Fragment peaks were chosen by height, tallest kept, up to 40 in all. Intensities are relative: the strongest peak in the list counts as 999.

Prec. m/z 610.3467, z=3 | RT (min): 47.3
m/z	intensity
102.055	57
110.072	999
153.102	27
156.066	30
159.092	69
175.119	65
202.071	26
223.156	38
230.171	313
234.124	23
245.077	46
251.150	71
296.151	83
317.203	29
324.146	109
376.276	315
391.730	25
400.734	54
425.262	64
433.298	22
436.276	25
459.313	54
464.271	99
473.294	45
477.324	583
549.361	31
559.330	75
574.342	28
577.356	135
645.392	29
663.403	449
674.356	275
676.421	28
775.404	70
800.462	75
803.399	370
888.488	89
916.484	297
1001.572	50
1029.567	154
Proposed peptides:
1. [TMT6plex]-TK[Succinyl]DELLHWTK[TMT6plex] - 0.90
Modifications: a TMT 6/10/11-plex tag on the N-terminus, succinylation on K2 and a TMT 6/10/11-plex tag on K10 | Chemical formula: C78[13C]8H135N17[15N]2O24 | Matched intensity: 88% | Bond coverage: 8 of 9 | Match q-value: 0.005 | Protein: Titin (Ttn, A2ASS6) | Protein's organism: Mus musculus | Neutral mass: 1828.018 Da
Assignments: 102.055 -> imm(E); 110.072 -> imm(H); 159.092 -> imm(W); 223.156 -> internal-LH-CO; 230.171 -> tag ion; 245.077 -> internal-DE; 251.150 -> internal-LH; 296.151 -> internal-HW-CO; 324.146 -> internal-HW; 376.276 -> y1; 391.730 -> y4-H2O²⁺; 400.734 -> y4²⁺; 459.313 -> y2-H2O; 477.324 -> y2; 559.330 -> b2; 645.392 -> y3-H2O; 663.403 -> y3; 674.356 -> b3; 775.404 -> a4; 800.462 -> y4; 803.399 -> b4; 888.488 -> a5; 916.484 -> b5; 1001.572 -> a6; 1029.567 -> b6

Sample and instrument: The sample originates from Mus musculus. Cleaved with trypsin. MS2 spectra: HCD, acquired on Q Exactive.